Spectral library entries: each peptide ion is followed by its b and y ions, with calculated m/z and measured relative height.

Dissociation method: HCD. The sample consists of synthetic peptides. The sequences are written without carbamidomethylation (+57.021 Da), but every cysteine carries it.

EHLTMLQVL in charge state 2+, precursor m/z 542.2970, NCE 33
132.10   41 (y1)
231.17   48 (y2)
267.11   26 (b2)
306.64   2 (b5^2+)
359.23   1 (y3)
363.19   11 (b6^2+)
380.19   38 (b3)
427.22   4 (b7^2+)
481.24   28 (b4)
612.28   87 (b5)
725.37   100 (b6)
853.42   85 (b7)
952.49   10 (b8)

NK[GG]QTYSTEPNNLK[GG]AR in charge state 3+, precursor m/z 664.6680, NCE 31
175.12   6 (y1)
246.16   13 (y2)
357.19   15 (b2)
375.18   2 (b5^2+)
415.24   1 (y6^2+)
418.70   1 (b6^2+)
463.76   100 (y7^2+)
469.22   1 (b7^2+)
485.25   10 (b3)
488.29   28 (y3)
528.28   1 (y8^2+)
586.29   7 (b4)
601.38   15 (y4)
622.32   2 (y10^2+)
696.31   1 (b11^2+)
715.42   20 (y5)
749.36   11 (b5)
754.38   1 (y12^2+)
829.46   18 (y6)
836.39   7 (b6)
926.52   87 (y7)
937.44   6 (b7)
1055.56   5 (y8)
1066.48   12 (b8)
1156.61   2 (y9)
1243.64   2 (y10)

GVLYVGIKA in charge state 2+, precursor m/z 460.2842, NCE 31
157.10   45 (b2)
218.15   54 (y2)
270.18   48 (b3)
325.70   2 (y6^2+)
331.23   9 (y3)
382.24   8 (y7^2+)
388.26   56 (y4)
433.24   31 (b4)
487.32   100 (y5)
532.31   3 (b5)
589.33   5 (b6)
650.39   100 (y6)
702.42   4 (b7)
763.47   98 (y7)

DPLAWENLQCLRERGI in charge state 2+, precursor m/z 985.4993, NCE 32
213.09   3 (b2)
326.17   6 (b3)
345.22   4 (y3)
397.21   7 (b4)
474.27   2 (y4)
583.29   2 (b5)
629.84   6 (y10^2+)
787.40   2 (y12^2+)
822.92   3 (y13^2+)
879.46   2 (y14^2+)
891.44   1 (b14^2+)
927.99   100 (y15^2+)